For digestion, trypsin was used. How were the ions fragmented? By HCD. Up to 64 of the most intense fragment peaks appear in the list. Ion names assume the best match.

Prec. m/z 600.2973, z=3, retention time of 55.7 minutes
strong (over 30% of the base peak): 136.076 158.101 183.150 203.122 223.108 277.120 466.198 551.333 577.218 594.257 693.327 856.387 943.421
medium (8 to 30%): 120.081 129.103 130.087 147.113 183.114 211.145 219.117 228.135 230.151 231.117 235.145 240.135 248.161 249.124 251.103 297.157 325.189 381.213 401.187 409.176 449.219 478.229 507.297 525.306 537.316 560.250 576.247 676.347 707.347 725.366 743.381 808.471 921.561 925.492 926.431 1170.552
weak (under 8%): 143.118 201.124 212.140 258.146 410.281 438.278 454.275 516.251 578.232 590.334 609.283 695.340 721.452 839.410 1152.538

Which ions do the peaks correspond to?
y1 +K 147.113, y2 +T 248.161, y5 +Q(+0.98)GC(+57.02) 594.257, y6 +V 693.327, y7 +Y 856.387, y8 +S 943.421, y11 +GGL 1170.552, b2 +MV 231.117, b5 +STP 516.251, b8 +IGG 743.381, y1-18 129.103, y1-17 130.087, y2-18 230.151, y5-18 576.247, y11-18 1152.538, b4-18 401.187, b8-18 725.366, b10-18 925.492, a2 203.122, internal LS-18 183.114, internal PI-28 183.150, internal LS 201.124, internal PI 211.145, internal SY-28 223.108, internal IGG 228.135, internal GLS-18 240.135, internal SY 251.103, internal GLS 258.146, internal PIGG 325.189, internal PIGGLS 525.306, immonium Y 136.076

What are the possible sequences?
MVSTPIGGLSYVQ(+0.98)GC(+57.02)TK
Confidence in the match: 99%

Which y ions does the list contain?
y1, y2, y5, y6, y7, y8 and y11.

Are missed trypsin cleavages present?
Zero.